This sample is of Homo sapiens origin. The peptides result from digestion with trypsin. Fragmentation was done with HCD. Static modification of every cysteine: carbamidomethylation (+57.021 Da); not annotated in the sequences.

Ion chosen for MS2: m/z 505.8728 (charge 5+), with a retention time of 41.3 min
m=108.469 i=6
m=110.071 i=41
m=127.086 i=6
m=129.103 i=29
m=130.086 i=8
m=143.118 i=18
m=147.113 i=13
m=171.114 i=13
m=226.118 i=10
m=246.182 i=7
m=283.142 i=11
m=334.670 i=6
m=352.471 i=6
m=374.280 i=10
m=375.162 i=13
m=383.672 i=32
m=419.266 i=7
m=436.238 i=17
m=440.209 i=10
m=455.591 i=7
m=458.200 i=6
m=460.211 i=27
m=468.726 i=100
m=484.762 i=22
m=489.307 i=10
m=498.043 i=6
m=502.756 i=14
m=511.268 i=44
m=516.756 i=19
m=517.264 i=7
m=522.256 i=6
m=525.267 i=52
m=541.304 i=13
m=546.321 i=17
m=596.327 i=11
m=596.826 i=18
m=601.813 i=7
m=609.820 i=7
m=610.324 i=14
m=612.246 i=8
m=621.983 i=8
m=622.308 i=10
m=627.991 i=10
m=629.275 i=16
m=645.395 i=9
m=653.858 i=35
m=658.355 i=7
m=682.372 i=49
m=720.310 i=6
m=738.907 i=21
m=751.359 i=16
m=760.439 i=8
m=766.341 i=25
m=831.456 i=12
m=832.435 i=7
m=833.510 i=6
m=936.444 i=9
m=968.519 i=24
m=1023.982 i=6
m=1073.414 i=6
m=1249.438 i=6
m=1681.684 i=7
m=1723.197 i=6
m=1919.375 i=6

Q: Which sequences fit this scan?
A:
- [+42.0106]-KAEEEHLGILGPQLHADVGDKVK (0.99)

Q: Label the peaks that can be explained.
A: 110.071 Imm-H | 129.103 y1-H2O | 130.086 y1-NH3 | 143.118 a1 | 147.113 y1 | 171.114 b1 | 226.118 int. PQ | 246.182 y2 | 283.142 int. GPQ | 374.280 y3 | 375.162 b6-NH3(2+) | 383.672 b6(2+) | 436.238 y12(3+) | 440.209 b7(2+) | 460.211 b8-NH3(2+) | 468.726 b8(2+) | 484.762 y9(2+) | 489.307 y4 | 516.756 b9-NH3(2+) | 525.267 b9(2+) | 541.304 y10(2+) | 546.321 y5 | 596.327 y11-H2O(2+) | 596.826 y11-NH3(2+) | 601.813 b11-NH3(2+) | 610.324 b11(2+) | 612.246 b5-NH3 | 629.275 b5 | 645.395 y6 | 653.858 y12(2+) | 682.372 y13(2+) | 738.907 y14(2+) | 766.341 b6 | 831.456 y8 | 936.444 b8 | 968.519 y9